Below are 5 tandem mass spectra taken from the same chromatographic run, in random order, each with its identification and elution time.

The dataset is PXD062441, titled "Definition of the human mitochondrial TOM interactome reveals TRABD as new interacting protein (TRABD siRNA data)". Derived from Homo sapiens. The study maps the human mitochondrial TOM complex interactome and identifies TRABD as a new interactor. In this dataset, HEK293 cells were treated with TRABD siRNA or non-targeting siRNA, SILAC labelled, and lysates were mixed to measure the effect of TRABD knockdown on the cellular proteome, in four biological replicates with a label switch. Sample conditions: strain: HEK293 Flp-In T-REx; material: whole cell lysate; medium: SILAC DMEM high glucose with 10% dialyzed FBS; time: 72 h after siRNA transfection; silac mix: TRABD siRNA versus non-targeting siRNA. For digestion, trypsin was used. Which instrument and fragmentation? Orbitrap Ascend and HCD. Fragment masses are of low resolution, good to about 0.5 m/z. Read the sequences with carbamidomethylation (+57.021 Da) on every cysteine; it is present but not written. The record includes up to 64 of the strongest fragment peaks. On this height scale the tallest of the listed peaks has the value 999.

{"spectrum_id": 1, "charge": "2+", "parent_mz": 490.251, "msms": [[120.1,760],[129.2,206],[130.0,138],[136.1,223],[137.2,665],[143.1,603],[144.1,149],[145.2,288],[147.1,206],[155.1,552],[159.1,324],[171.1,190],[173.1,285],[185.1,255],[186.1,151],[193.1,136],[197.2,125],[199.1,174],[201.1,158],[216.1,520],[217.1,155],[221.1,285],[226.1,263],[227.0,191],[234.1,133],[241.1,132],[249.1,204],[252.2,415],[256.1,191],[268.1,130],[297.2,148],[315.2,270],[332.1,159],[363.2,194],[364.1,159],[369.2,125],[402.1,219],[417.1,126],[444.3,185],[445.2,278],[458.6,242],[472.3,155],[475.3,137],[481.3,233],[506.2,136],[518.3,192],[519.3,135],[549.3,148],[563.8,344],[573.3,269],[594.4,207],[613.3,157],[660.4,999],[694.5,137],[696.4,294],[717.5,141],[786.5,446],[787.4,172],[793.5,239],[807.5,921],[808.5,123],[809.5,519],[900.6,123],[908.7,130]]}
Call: ATFSEFAAK(+8.01)
Probability: 0.99
Interpreted peaks: 226.1 [y2] | 297.2 [y3] | 444.3 [y4] | 573.3 [y5] | 660.4 [y6] | 807.5 [y7] | 173.1 [b2] | 137.2 [y1-18] | 518.3 [b5-18] | 145.2 [a2] | 155.1 [y1 or b2-18] | 481.3 [precursor-18^2+] | 120.1 [immonium F] | 808.5 [y7 M+1]
Elution time: 34.6 minutes

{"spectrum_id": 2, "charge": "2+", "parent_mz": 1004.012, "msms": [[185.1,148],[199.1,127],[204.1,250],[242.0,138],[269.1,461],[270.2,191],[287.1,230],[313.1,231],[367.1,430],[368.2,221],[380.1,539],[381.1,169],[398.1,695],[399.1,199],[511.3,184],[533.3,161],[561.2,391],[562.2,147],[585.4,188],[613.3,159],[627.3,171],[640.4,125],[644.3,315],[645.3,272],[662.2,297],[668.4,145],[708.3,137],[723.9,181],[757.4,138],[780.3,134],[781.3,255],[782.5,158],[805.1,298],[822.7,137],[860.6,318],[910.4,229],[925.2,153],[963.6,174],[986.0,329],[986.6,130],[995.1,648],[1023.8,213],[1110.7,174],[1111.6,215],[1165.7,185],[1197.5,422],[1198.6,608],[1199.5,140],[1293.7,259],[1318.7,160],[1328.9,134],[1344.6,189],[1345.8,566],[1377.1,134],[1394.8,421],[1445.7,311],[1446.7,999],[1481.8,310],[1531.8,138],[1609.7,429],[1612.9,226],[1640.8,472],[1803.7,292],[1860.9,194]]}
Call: LQAYHTQTTPLIEYYR(+10.01)
Probability: 0.99
Interpreted peaks: 185.1 [y1] | 511.3 [y3] | 640.4 [y4] | 963.6 [y7] | 533.3 [y8^2+] | 1165.7 [y9] | 1293.7 [y10] | 1394.8 [y11] | 1531.8 [y12] | 242.0 [b2] | 313.1 [b3] | 613.3 [b5] | 585.4 [a5] | 995.1 [precursor-18^2+]
Elution time: 51.9 minutes

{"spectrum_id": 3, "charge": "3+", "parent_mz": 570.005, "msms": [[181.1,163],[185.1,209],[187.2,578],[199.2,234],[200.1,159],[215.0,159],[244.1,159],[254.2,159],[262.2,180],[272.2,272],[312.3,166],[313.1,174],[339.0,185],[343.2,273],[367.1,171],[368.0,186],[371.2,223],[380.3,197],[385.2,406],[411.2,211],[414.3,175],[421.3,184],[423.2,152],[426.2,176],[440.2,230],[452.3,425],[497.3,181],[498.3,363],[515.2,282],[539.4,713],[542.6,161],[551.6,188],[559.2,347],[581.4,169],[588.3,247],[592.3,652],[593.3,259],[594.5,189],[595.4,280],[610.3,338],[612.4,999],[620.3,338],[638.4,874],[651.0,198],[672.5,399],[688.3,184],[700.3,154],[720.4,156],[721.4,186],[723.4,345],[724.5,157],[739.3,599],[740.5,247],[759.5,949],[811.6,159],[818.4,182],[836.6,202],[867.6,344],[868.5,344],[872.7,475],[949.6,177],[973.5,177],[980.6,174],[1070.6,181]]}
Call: SPQILVPTLFNLLSR(+10.01)
Probability: 0.99
Interpreted peaks: 272.2 [y2] | 385.2 [y3] | 498.3 [y4] | 612.4 [y5] | 759.5 [y6] | 380.3 [y6^2+] | 872.7 [y7] | 973.5 [y8] | 1070.6 [y9] | 313.1 [b3] | 426.2 [b4] | 539.4 [b5] | 638.4 [b6] | 836.6 [b8] | 949.6 [b9] | 254.2 [y2-18] | 595.4 [y5-17] | 185.1 [y1 or b2]
Elution time: 74.6 minutes

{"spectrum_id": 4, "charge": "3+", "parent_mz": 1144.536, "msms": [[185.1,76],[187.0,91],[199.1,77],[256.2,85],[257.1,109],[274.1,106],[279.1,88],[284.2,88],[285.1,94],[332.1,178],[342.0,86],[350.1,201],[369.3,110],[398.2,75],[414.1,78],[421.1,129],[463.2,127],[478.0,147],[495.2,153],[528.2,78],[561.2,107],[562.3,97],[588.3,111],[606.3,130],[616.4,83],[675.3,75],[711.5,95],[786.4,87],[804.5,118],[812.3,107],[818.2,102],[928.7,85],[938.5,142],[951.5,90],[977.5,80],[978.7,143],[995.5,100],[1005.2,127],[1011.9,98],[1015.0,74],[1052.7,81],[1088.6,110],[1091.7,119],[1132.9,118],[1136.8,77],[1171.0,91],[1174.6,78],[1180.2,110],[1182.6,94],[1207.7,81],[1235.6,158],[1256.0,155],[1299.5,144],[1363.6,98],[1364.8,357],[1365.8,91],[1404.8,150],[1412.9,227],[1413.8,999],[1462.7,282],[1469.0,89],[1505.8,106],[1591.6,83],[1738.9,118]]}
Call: FSDAGQPMSFVLEFHFEPNEYFTNEVLTK(+8.01)
Probability: 0.99
Interpreted peaks: 256.2 [y2] | 369.3 [y3] | 185.1 [y3^2+] | 711.5 [y6] | 1462.7 [y12] | 1591.6 [y13] | 1738.9 [y14] | 938.5 [y15^2+] | 1011.9 [y16^2+] | 1132.9 [y18^2+] | 1182.6 [y19^2+] | 1256.0 [y20^2+] | 1299.5 [y21^2+] | 1364.8 [y22^2+] | 1413.8 [y23^2+] | 350.1 [b3] | 421.1 [b4] | 606.3 [b6] | 1404.8 [y23-18^2+] | 332.1 [b3-18] | 588.3 [b6-18]
Elution time: 72.9 minutes

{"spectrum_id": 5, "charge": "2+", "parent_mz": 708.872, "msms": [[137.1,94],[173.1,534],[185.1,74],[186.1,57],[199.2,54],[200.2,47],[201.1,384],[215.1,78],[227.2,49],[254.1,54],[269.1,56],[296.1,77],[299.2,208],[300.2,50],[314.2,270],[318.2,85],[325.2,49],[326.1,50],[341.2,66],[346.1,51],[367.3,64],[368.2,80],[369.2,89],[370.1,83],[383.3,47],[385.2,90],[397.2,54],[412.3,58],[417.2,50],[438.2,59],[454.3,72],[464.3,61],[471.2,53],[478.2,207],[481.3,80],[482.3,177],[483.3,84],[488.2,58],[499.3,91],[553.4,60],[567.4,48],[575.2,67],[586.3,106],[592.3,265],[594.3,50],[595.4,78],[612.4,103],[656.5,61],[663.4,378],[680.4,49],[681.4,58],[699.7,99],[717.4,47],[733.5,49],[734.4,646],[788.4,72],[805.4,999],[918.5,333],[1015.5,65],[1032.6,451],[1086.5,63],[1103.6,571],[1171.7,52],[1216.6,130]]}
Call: SLIANLAAANCYK(+8.01)
Probability: 0.99
Interpreted peaks: 318.2 [y2] | 478.2 [y3] | 592.3 [y4] | 663.4 [y5] | 734.4 [y6] | 805.4 [y7] | 918.5 [y8] | 1032.6 [y9] | 1103.6 [y10] | 1216.6 [y11] | 201.1 [b2] | 314.2 [b3] | 385.2 [b4] | 499.3 [b5] | 612.4 [b6] | 137.1 [y1-18] | 575.2 [y4-17] | 717.4 [y6-17] | 788.4 [y7-17] | 1015.5 [y9-17] | 1086.5 [y10-17] | 367.3 [b4-18] | 481.3 [b5-18] | 482.3 [b5-17] | 594.3 [b6-18] | 595.4 [b6-17] | 173.1 [a2] | 699.7 [precursor-18^2+]
Elution time: 53.8 minutes